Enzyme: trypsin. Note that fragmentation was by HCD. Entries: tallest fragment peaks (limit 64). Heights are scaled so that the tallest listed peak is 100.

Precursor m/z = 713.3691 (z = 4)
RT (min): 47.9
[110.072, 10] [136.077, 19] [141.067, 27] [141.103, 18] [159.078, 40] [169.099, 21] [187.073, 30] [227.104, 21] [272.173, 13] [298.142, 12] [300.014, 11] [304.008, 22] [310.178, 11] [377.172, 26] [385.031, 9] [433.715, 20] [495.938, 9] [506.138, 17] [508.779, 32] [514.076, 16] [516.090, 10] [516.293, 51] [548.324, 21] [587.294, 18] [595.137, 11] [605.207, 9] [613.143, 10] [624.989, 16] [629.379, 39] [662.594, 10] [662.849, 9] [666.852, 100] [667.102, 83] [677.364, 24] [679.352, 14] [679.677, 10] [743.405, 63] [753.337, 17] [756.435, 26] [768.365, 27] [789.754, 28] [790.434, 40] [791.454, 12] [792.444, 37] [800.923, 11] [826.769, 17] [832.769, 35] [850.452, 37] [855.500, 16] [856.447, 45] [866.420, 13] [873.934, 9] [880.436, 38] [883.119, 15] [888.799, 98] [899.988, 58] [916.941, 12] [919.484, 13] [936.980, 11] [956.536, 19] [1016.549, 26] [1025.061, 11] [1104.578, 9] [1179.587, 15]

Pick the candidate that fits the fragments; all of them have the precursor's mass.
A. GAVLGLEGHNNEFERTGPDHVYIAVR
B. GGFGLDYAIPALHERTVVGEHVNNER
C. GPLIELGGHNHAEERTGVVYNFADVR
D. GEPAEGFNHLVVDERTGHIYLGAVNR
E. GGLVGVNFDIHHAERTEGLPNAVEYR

It's D: GEPAEGFNHLVVDERTGHIYLGAVNR. A count of matched b and y ions gives 0 for A, 1 for B, 0 for C, 15 for D and 1 for E.

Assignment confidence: almost certain
Annotation: 666.852 (y24⁴⁺); 888.799 (y24³⁺); 667.102 (y24⁴⁺ iso1); 743.405 (y13²⁺); 899.988 (y16²⁺); 516.293 (y5); 856.447 (y23³⁺); 159.078 (a2); 629.379 (y6); 850.452 (y15²⁺); 792.444 (y7); 832.769 (y22³⁺); 187.073 (b2); 789.754 (y21³⁺); 1016.549 (y18-NH3²⁺); 169.099 (PA internal); 227.104 (EP internal); 136.077 (imm Y); 956.536 (y17²⁺); 141.103 (PA-CO internal); 298.142 (EPA internal); 800.923 (y14²⁺); 1025.061 (y18²⁺); 110.072 (imm H); 495.938 (y13³⁺)